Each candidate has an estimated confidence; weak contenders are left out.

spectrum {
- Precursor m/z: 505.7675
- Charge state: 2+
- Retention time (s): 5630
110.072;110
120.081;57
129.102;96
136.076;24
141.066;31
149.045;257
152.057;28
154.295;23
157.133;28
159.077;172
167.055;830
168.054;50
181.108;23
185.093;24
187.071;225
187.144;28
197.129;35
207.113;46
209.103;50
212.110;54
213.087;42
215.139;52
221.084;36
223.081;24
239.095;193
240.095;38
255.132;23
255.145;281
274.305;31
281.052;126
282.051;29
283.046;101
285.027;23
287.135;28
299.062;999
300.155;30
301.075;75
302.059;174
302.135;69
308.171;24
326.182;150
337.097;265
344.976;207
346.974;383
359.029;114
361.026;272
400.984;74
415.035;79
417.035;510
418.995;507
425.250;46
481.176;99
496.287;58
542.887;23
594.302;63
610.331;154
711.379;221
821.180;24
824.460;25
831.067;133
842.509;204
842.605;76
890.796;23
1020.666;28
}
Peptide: DALTNAVAHV 0.99
Chemical formula: C43H71N13O15 | Calculated monoisotopic mass: 1009.5193 Da | Matched intensity: 18% | Cleavages seen: 7 of 9 | Observed mass: 1009.520 Da
Annotated peaks: y2 = 255.145 | b2 = 187.071 | y7 = 711.379 | a2 = 159.077 | y6 = 610.331 | y3 = 326.182 | immonium H = 110.072 | y5 = 496.287 | y4 = 425.250 | b3 = 300.155 | y8 = 824.460 | y3-H2O = 308.171

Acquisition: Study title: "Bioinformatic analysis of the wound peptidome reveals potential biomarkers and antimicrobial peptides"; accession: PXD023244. The origin of the sample is Homo sapiens. Sample details: material: wound fluid; method: Q Exactive HF-X, label free, data-dependent acquisition. Protease: none.